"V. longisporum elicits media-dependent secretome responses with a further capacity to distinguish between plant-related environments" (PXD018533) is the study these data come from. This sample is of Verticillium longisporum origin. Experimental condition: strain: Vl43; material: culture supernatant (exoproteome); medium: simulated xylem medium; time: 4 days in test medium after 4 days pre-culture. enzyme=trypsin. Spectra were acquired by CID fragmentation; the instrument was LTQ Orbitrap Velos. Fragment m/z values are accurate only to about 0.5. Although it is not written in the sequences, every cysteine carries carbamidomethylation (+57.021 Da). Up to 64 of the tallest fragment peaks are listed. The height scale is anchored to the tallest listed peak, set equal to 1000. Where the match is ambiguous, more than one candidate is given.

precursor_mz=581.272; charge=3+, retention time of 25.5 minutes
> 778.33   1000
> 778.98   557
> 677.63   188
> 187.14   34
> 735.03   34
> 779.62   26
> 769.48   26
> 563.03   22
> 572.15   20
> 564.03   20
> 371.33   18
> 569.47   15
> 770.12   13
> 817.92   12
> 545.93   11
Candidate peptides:
  SVSDPSSSHYGQYLSK - weak
Neutral mass: 1740.794 Da
Peak annotations:
> 778.33   1000 y14^2+
> 778.98   557 ?
> 677.63   188 y12^2+
> 187.14   34 b2
> 735.03   34 y13^2+
> 779.62   26 ?
> 769.48   26 y14-H2O^2+
> 563.03   22 ?
> 572.15   20 ?
> 564.03   20 ?
> 371.33   18 ?
> 569.47   15 ?
> 770.12   13 ?
> 817.92   12 ?
> 545.93   11 ?